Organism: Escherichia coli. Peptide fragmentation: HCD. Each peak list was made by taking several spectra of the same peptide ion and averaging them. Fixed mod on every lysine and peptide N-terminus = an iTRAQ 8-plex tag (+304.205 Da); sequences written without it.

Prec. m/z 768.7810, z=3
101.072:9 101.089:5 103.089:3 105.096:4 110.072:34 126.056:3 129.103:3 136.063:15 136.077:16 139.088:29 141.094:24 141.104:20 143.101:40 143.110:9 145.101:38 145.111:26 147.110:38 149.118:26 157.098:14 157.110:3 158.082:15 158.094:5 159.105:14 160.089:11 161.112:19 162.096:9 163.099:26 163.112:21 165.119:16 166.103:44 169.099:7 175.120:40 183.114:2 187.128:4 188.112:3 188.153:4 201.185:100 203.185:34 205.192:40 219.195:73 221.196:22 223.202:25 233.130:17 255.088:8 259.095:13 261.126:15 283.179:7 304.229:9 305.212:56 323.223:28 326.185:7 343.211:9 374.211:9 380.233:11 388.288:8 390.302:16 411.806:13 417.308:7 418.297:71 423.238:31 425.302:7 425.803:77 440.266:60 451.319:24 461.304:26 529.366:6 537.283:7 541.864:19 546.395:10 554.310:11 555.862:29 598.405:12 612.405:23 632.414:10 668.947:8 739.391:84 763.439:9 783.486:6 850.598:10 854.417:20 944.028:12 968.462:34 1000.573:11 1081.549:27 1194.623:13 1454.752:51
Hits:
* IKPYLLNN(deam)GQNPPAR, 99%
Matched intensity: 40%; Backbone bonds with an ion: 11 of 14; Source protein: Succinate dehydrogenase iron-sulfur subunit (sdhB, P07014); Residues: 117-131; Order not shown by the fragments: P3-Y4, G9-Q10, P13-A14
Fragment assignments: 739.391 [y7]; 425.803 [b2++]; 418.297 [b1]; 440.266 [y4]; 305.212 [intact tag]; 1454.752 [y13]; 175.120 [y1]; 968.462 [y9]; 423.238 [y4-NH3]; 555.862 [b4++]; 1081.549 [y10]; 612.405 [b5++]; 854.417 [y8]; 136.077 [imm Y]; 390.302 [a1]; 1194.623 [y11]; 944.028 [y14++]; 554.310 [y5]; 850.598 [b2]; 101.072 [imm Q]; 374.211 [PYL internal]; 343.211 [y3]; 668.947 [b6++]; 326.185 [y3-NH3]; 537.283 [y5-NH3]; 783.486 [b8++]; 158.094 [y1-NH3]; 157.110 [y1-H2O]